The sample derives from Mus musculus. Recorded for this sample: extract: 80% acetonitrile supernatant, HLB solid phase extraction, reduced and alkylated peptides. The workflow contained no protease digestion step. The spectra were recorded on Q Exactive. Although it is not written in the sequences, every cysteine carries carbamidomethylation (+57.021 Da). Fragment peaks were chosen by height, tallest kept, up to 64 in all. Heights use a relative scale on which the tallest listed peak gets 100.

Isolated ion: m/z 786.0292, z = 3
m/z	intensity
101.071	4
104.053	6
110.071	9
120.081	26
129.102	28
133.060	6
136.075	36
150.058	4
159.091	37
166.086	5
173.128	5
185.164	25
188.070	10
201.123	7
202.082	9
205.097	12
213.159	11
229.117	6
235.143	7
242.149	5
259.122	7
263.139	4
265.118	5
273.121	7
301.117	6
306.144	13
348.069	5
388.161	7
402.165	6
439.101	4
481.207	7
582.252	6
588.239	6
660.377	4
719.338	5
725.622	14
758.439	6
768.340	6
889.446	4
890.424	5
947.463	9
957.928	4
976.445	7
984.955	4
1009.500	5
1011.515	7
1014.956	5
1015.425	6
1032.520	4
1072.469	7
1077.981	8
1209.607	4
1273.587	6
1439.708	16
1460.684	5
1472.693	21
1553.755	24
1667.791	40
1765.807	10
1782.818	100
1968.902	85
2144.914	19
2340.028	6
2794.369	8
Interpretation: SNWWDNNSNQVAFSRGNRGF
Posterior probability: 0.90
Elemental formula: C102H142N34O32
Monoisotopic mass: 2355.0529 Da
Error: +5.4 ppm
Bond coverage: 8 of 19
Precursor neutral mass: 2355.066 Da
Residues the ladder does not order: S1-N2, S8-V11, A12-G19
Identified fragments: 101.071 [imm Q] | 120.081 [imm F] | 159.091 [imm W] | 166.086 [y1] | 202.082 [b2] | 205.097 [y2-H2O] | 306.144 [int(AFS)] | 388.161 [b3] | 976.445 [y17-NH3(2+)] | 984.955 [y17(2+)] | 1011.515 [y9] | 1439.708 [y13] | 1553.755 [y14] | 1667.791 [y15] | 1765.807 [y16-NH3] | 1782.818 [y16] | 1968.902 [y17]